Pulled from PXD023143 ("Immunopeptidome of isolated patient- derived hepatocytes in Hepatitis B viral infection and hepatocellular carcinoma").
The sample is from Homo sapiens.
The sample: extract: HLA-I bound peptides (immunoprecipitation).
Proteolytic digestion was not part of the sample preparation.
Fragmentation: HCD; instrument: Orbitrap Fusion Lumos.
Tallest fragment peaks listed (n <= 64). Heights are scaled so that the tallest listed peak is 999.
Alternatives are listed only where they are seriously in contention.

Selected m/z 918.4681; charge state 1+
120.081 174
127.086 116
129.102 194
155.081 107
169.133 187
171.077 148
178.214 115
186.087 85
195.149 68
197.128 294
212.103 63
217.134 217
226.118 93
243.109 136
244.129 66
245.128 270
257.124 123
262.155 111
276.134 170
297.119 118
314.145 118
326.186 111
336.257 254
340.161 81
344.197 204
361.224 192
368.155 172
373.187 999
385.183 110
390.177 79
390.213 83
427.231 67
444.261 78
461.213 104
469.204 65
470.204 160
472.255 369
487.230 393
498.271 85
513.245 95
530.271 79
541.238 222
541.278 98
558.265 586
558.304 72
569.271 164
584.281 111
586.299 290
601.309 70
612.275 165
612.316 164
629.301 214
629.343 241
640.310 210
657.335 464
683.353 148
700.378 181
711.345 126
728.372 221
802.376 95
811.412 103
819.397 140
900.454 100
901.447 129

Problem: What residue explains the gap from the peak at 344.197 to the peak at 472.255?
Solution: The gap comes to 128.058. The residue that fits is glutamine (Q), residue mass 128.059.

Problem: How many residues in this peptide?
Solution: The peptide is 9 residues long.

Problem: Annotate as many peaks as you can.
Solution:
120.081 → Imm-F
169.133 → a2
197.128 → b2
244.129 → y3-H2O
257.124 → int. NAA
314.145 → int. QNA
344.197 → b3
373.187 → int. PFQ
385.183 → int. QNAA
390.177 → int. FQN
444.261 → a4
461.213 → int. FQNA
472.255 → b4
487.230 → int. PFQN
558.265 → int. PFQNA
558.304 → a5
569.271 → b5-NH3
586.299 → b5
629.301 → int. PFQNAA
629.343 → a6
640.310 → b6-NH3
657.335 → b6
700.378 → a7
711.345 → b7-NH3
728.372 → b7
802.376 → y8-NH3
811.412 → b8-H2O
819.397 → y8
900.454 → prec-H2O
901.447 → prec-NH3

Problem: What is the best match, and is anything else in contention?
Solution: VPFQNAATA - 99%

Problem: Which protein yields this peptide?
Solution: HUWE1-associated protein modifying stress responses 1 (HAPSTR1, Q14CZ0), residues 88 to 96.